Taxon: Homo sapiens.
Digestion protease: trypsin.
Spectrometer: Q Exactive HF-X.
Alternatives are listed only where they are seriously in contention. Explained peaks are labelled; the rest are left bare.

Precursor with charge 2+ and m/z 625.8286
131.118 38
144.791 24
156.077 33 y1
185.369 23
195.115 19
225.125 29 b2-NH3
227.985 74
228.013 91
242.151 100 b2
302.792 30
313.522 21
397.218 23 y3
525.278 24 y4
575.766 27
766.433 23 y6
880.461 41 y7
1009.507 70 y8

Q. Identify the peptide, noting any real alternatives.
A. LQENLQQLQH (prob. 99%)

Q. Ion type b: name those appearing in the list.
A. b2.

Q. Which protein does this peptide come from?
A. Syntaxin-12 (STX12, Q86Y82), residues 59 to 68.